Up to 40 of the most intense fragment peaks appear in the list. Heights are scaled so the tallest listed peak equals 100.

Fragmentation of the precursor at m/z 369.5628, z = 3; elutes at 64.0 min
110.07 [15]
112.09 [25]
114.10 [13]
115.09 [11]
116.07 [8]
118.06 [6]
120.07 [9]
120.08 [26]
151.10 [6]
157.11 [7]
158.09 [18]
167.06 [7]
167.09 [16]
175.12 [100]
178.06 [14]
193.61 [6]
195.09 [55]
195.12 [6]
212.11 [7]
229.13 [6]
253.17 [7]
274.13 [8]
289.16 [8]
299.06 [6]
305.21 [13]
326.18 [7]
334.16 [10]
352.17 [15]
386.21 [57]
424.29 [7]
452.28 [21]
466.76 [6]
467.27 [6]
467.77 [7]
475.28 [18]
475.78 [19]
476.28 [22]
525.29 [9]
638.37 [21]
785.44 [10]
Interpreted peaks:
- 175.12: y(1) +R
- 289.16: y(3) +GG
- 386.21: y(4) +P
- 193.61: y(4)^2+
- 452.28: b(1) +[TMTpro]-F
- 157.11: y(1)-H2O
- 158.09: y(1)-NH3
- 525.29: y(5)-NH3
- 638.37: y(6)-NH3
- 424.29: a(1)
- 112.09: immonium R-NH3
- 120.08: immonium F
- 305.21: cleaved tag
Candidate peptides: {"[TMTpro]-FLRPGGR": 0.98}
Modifications: a TMTpro tag on the N-terminus
Share of listed intensity explained: 50%
Bond coverage: 4 of 6
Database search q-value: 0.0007
Protein's organism: Homo sapiens

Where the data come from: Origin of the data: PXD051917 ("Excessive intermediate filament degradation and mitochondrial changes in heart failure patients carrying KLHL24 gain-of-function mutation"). Source species: Homo sapiens. Digested with trypsin. Instrument used: Orbitrap Exploris 480. Fragmentation used: HCD.